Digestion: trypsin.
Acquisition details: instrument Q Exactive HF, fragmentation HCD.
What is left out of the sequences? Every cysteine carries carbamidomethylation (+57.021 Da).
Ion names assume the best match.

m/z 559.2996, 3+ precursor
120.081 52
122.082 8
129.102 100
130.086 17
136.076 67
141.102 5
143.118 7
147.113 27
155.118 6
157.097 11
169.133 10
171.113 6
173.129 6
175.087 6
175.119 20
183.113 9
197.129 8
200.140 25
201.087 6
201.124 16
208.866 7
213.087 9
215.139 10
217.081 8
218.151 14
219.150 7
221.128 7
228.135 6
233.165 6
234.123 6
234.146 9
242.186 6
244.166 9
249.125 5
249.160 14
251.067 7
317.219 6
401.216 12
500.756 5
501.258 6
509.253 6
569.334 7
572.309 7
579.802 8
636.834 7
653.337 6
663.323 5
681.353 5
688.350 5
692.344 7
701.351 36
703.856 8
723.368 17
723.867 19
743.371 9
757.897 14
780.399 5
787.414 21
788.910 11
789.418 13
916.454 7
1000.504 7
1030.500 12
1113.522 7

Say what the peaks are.
  120.08 Imm-F
  129.10 a2
  130.09 y1-17
  147.11 y1
  157.10 b2
  200.14 y2-18
  201.12 y2-17
  218.15 y2
  242.19 a3
  317.22 y3
  579.80 y10^2
  653.34 y11^2
  703.86 y12^2
  780.40 y14-17^2
  787.41 y7
  788.91 y14^2
  789.42 y14^2+i
  916.45 y8
  1030.50 y9

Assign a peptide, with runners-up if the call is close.
VGLTFKNEPNCVVAK
Assignment confidence: high

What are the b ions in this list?
b2.

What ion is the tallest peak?
m/z 129.102 is assigned as a2, that is, the first 2 residues (VG), charge 1+, minus CO.

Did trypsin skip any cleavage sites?
The chain stayed uncut after K6, which makes 1.

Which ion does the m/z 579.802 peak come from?
Peak m/z 579.802 -> y10^2: the last 10 residues (KNEPNCVVAK), charge 2+.